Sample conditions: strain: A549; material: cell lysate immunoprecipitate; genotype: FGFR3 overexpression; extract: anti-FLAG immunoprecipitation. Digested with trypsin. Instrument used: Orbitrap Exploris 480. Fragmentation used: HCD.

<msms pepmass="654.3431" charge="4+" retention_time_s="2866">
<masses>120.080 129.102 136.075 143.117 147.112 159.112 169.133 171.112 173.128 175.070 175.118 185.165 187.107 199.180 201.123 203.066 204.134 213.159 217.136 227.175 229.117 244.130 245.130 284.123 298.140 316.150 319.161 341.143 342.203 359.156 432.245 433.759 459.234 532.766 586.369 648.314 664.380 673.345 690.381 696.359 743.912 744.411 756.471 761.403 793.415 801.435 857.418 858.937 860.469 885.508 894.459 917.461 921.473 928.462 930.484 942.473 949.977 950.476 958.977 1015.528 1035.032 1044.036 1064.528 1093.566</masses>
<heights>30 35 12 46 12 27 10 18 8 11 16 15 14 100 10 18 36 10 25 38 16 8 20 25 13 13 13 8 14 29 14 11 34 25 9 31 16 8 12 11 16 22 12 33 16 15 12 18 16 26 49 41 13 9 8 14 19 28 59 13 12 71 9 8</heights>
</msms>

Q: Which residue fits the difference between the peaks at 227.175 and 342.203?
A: A residue mass of 115.027, that of aspartate (D), matches the observed gap of 115.028.

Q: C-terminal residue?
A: The residue is lysine (K).

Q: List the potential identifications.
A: {"ILDSVGIEADDDRLNKVISELN[+0.9840]GK": "99%"}

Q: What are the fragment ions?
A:
y1-H2O+: 129.102
int. GI-CO: 143.117
y1+: 147.112
int. GI: 171.112
int. IS-CO: 173.128
int. DS-CO: 175.070
int. VI-CO: 185.165
y2-NH3+: 187.107
a2+: 199.180
int. IS: 201.123
int. DS: 203.066
y2+: 204.134
int. VI: 213.159
b2+: 227.175
int. LD: 229.117
int. SVG: 244.130
y6-NH3++: 316.150
y3+: 319.161
b3+: 342.203
int. DSVG: 359.156
y4+: 432.245
y6+: 648.314
y19+++: 696.359
y13++: 743.912
y13++ 13C: 744.411
y7+: 761.403
y14++: 801.435
y15++: 858.937
y8+: 860.469
y16++: 894.459
y17-H2O++: 949.977
y17-NH3++: 950.476
y17++: 958.977
y18++: 1015.528
y19-H2O++: 1035.032
y19++: 1044.036
y20++: 1093.566

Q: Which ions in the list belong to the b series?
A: b2 and b3.